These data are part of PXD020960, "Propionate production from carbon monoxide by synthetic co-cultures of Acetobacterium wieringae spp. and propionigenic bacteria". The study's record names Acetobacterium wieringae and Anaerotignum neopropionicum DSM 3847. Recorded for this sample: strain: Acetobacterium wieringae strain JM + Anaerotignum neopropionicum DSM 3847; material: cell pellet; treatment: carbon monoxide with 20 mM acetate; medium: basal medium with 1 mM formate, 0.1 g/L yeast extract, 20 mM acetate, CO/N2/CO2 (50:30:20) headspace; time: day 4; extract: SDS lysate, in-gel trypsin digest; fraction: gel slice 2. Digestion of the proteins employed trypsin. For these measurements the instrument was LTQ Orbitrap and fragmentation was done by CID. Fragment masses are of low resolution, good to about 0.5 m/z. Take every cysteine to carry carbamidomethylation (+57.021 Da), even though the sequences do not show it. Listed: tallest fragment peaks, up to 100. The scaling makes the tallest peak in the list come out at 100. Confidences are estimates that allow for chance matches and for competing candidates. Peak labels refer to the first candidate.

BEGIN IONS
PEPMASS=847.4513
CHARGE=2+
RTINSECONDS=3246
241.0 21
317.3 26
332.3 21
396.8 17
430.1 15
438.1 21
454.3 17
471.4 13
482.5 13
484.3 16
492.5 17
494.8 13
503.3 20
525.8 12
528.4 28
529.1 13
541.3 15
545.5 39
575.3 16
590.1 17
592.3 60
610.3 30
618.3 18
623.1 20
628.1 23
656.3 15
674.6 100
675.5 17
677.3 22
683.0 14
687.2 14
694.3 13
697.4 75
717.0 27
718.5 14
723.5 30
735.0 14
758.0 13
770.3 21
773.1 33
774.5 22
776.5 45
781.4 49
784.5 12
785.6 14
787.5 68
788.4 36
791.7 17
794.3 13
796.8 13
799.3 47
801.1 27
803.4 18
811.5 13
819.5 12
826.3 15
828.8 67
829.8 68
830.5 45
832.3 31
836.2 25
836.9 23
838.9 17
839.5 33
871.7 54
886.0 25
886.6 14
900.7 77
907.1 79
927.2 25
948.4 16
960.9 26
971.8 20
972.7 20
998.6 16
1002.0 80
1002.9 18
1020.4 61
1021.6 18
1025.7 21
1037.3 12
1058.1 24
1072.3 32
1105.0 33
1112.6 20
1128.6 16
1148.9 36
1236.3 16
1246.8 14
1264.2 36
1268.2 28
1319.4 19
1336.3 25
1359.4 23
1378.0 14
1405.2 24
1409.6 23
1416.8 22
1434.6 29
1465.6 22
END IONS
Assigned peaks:
mz,ion
317.3,y3
545.5,y5
674.6,y6
675.5,y6 iso1
723.5,b6
787.5,y7
788.4,y7 iso1
794.3,b7
900.7,y8
1020.4,b9
1416.8,b13-H2O
1434.6,b13
Sequence: DLETYTALIEDLGLK 99%
Modifications: none
Intensity explained: 19%
Bonds covered: 7 of 14
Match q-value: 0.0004
Protein match: Tripartite tricarboxylate transporter family receptor (CLNEO_14210, A0A136WG81)
Order taken from the database: D1-T6, D11-L12, L14-K15